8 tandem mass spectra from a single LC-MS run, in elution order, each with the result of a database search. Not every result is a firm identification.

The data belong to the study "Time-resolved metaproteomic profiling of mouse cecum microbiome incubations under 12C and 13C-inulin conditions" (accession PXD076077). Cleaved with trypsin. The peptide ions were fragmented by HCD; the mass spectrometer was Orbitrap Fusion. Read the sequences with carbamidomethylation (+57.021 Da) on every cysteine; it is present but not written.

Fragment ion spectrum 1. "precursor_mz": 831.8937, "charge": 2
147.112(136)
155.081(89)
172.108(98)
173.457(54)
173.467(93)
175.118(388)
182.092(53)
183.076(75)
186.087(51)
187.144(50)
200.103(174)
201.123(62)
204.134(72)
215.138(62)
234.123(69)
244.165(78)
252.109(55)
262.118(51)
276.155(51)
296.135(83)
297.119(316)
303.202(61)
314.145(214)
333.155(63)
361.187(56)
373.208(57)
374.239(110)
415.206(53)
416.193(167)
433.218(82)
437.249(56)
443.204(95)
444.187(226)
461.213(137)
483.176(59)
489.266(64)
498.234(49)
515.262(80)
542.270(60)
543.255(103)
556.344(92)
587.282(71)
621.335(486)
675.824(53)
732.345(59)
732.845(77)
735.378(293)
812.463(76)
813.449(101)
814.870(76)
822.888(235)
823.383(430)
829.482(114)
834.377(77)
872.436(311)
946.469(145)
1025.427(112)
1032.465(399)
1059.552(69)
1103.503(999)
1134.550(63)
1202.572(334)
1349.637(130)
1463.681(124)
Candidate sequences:
* QANFVACHNP(+15.99)AYVR [0.75]
Labelled peaks: 172.11: a2; 175.12: y1; 182.09: b2-18; 183.08: b2-17; 186.09: int AN; 200.10: b2; 234.12: int NF-28; 252.11: int HN; 262.12: int NF; 296.14: b3-18; 297.12: b3-17; 314.15: b3; 333.16: int ANF; 361.19: int NFV; 433.22: a4; 437.25: y3; 443.20: b4-18; 444.19: b4-17; 461.21: b4; 483.18: int ACHN; 542.27: b5-18; 543.26: b5-17; 621.34: y5; 732.35: y12(2+); 732.85: y12(2+) M+1; 735.38: y6; 822.89: prec-18(2+); 823.38: prec-17(2+); 872.44: y7; 1025.43: b9-17; 1032.47: y8; 1103.50: y9; 1202.57: y10; 1349.64: y11; 1463.68: y12

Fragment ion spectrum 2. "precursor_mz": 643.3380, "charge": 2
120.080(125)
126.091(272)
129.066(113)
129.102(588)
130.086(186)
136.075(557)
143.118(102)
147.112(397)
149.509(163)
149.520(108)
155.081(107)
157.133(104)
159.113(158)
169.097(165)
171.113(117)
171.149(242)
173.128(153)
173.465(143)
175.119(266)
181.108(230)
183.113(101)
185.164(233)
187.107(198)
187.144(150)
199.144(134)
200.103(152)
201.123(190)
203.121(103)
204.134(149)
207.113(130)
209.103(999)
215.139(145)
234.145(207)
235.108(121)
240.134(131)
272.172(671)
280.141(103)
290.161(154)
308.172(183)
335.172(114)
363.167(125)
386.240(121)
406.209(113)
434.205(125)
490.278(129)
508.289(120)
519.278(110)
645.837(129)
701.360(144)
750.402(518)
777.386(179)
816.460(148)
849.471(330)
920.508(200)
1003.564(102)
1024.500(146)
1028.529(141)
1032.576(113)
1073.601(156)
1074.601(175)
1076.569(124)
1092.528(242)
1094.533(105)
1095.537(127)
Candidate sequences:
* HAVTVPM(+15.99)LADSK selected as M+1 [0.60]
Labelled peaks: 129.10: y1-18; 130.09: y1-17; 147.11: y1; 181.11: a2; 209.10: b2; 234.15: y2; 290.16: b3-18; 308.17: b3; 490.28: b5-18; 508.29: b5; 777.39: y7; 1076.57: y10

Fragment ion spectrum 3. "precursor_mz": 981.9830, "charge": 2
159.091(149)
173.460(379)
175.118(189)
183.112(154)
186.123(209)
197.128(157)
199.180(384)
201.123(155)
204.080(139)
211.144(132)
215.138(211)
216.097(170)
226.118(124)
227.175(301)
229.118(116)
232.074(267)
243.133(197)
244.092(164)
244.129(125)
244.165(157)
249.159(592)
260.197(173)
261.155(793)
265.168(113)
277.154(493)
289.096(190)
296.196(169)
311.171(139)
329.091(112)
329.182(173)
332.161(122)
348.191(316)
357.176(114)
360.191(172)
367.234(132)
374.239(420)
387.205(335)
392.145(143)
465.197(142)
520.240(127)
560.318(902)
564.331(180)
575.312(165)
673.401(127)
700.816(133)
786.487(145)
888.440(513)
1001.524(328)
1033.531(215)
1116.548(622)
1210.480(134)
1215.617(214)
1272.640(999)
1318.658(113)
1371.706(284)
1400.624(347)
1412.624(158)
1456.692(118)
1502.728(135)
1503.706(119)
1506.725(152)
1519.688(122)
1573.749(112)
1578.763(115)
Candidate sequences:
* ILCAGENDEGDLIWINK selected as M+3 [0.99]
Labelled peaks: 159.09: immonium W; 199.18: a2; 227.18: b2; 244.13: y2-17; 261.16: y2; 289.10: int CAG; 374.24: y3; 387.21: b3; 560.32: y4; 673.40: y5; 786.49: y6; 1400.62: b13; 1573.75: y14

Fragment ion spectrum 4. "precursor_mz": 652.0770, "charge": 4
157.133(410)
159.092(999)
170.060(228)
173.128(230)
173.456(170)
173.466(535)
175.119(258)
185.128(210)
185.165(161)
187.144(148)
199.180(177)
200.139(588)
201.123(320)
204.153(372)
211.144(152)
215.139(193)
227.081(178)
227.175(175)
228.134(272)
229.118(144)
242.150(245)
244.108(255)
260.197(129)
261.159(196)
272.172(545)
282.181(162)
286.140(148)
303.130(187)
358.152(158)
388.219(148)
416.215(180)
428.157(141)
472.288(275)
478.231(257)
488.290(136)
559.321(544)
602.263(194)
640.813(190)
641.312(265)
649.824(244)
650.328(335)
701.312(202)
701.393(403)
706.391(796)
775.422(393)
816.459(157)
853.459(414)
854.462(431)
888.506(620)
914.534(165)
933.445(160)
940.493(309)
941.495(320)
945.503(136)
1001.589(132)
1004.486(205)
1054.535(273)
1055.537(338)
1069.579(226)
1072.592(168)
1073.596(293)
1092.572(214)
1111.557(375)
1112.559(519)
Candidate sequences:
* DGIHWDINHDPIVFEGEKDVIR selected as M+1 [0.90]
Labelled peaks: 159.09: immonium W; 175.12: y1; 286.14: b3; 602.26: b10(2+); 701.39: y12(2+); 816.46: y7; 945.50: y8; 1092.57: y9

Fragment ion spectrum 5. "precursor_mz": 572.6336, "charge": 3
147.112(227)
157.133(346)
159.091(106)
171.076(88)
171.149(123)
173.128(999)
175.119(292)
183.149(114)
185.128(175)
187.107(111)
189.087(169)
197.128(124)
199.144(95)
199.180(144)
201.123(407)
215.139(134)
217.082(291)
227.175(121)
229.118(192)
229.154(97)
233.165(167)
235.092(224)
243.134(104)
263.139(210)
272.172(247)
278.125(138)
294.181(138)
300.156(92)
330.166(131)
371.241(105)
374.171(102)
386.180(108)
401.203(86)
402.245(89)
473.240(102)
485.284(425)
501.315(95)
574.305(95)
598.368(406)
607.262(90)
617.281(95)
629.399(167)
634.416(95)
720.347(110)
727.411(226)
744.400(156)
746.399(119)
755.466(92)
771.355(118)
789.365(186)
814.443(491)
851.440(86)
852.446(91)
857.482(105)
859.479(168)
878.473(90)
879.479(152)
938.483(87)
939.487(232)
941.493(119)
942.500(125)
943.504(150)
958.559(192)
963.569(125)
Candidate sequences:
* M(+15.99)PCLVTALSELNVPR [0.70]
Labelled peaks: 175.12: y1; 272.17: y2; 330.17: int LSE; 371.24: y3; 401.20: int ALSE; 485.28: y4; 598.37: y5; 617.28: b5; 727.41: y6; 771.36: b7-18; 789.37: b7; 814.44: y7

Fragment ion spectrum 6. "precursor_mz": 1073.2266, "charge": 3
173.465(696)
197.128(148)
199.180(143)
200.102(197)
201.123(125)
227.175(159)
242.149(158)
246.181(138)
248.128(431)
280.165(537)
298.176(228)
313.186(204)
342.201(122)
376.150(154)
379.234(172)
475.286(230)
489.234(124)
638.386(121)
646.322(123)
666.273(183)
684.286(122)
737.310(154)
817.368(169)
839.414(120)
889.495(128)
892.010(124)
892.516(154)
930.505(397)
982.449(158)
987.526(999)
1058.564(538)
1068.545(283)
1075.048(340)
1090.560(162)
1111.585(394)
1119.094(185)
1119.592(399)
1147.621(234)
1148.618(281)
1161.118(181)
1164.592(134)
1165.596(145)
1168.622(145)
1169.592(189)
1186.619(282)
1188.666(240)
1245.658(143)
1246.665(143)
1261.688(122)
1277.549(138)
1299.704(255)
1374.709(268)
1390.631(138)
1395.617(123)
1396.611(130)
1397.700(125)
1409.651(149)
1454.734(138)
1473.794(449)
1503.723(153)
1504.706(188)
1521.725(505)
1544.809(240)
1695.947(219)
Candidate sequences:
* VGM(+15.99)TQIFNEDGVLTPVTVLQAGPCVVTQVK selected as M+1 [0.90]
Labelled peaks: 246.18: y2; 280.17: int TPV-18; 298.18: int TPV; 313.19: int LQA; 475.29: y4; 638.39: int PVTVLQ; 646.32: b6; 930.51: y8; 987.53: y9; 1058.56: y10; 1168.62: y11-18; 1169.59: y11-17; 1186.62: y11; 1299.70: y12; 1503.72: b14-18; 1504.71: b14-17; 1521.73: b14; 1695.95: y16

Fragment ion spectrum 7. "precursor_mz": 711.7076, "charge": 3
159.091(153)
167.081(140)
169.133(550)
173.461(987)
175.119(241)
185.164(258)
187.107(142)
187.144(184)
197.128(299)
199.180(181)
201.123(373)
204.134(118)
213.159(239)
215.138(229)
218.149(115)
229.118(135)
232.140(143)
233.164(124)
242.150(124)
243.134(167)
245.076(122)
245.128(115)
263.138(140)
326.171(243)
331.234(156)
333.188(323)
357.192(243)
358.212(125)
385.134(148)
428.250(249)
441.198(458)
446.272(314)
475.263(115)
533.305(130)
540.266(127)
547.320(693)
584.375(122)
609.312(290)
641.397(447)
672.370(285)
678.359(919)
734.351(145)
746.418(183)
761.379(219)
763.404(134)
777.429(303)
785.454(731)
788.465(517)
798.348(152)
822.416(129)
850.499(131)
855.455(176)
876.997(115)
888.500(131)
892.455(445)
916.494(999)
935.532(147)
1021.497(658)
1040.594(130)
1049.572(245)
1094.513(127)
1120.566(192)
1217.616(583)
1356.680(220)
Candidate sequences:
* QFDFLM(+15.99)PSVNFFGPGVIAK selected as M+3 [0.90]
Labelled peaks: 201.12: y2-17; 218.15: y2; 331.23: y3; 584.38: y6; 641.40: y7; 734.35: b6-64; 788.47: y8; 798.35: b6; 935.53: y9; 1049.57: y10

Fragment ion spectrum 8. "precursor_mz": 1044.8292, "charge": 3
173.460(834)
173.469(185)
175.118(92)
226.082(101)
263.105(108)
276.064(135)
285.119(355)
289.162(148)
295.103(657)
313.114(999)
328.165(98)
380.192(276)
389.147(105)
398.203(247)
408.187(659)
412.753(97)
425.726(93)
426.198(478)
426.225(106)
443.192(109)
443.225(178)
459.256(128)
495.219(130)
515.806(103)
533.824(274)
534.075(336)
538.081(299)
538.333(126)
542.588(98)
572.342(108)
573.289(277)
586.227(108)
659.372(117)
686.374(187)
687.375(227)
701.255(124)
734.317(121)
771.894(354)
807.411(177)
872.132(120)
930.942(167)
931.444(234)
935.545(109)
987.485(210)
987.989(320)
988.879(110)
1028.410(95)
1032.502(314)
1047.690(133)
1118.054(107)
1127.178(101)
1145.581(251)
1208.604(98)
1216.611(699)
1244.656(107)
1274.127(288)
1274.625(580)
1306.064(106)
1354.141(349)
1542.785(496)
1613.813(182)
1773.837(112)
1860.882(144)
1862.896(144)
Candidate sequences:
* AN(-17.03)GSLCDPTFILSCAPSNVICSVIFHNR [0.70]
Labelled peaks: 175.12: y1; 226.08: b3; 276.06: int CD; 285.12: a4; 289.16: y2; 295.10: b4-18; 313.11: b4; 389.15: int LCD; 398.20: a5; 408.19: b5-18; 426.20: b5; 426.23: y3; 459.26: int PTFI; 572.34: int PTFIL; 573.29: y4; 586.23: b6; 659.37: int PTFILS; 686.37: y5; 701.26: b7; 771.89: y13(2+); 807.41: y14(2+); 930.94: y16(2+); 931.44: y16(2+) M+1; 987.49: y17(2+); 987.99: y17(2+) M+1; 1028.41: b10-18; 1032.50: y8; 1145.58: y9; 1216.61: y21(2+); 1244.66: y10; 1274.13: y22(2+); 1274.63: y22(2+) M+1; 1354.14: y23(2+); 1542.79: y13; 1613.81: y14; 1773.84: y15; 1860.88: y16